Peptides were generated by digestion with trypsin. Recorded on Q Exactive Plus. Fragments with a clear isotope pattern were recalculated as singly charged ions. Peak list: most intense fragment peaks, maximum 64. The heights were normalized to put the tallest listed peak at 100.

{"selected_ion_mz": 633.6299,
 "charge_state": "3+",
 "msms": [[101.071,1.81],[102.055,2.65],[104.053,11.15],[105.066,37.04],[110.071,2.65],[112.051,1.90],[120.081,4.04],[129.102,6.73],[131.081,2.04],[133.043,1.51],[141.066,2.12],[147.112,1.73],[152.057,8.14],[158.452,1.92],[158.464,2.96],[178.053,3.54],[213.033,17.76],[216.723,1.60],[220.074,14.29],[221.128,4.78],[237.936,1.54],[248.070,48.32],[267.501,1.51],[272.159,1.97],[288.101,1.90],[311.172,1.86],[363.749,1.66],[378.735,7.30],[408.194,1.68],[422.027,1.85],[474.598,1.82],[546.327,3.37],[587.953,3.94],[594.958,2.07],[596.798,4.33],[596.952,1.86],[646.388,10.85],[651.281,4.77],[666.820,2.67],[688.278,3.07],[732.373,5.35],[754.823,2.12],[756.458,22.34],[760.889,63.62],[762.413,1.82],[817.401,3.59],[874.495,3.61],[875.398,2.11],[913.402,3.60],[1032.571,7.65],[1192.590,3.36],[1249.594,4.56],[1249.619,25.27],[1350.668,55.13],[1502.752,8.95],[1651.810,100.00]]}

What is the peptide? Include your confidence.
SC(+57.02)MGLTGC(+57.02)GTIDELRTK
Match confidence: 0.99

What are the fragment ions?
102.06: imm E, 104.05: imm M, 129.10: y1-H2O+, 133.04: imm C(cam), 147.11: y1+, 220.07: a2+, 248.07: b2+, 272.16: int. GLT, 596.80: y10++, 646.39: y5+, 666.82: y12-H2O++, 732.37: y13++, 760.89: y14++, 817.40: y15-H2O++, 874.50: y7+, 1032.57: y9+, 1192.59: y10+, 1249.62: y11+, 1350.67: y12+, 1502.75: y14-H2O+, 1651.81: y15+

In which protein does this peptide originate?
Inosine-5'-monophosphate dehydrogenase (guaB, P0ADG8), residues 440 to 456.

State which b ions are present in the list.
b2.

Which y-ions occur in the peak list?
y1, y5, y7, y9, y10, y11, y12, y13, y14 and y15.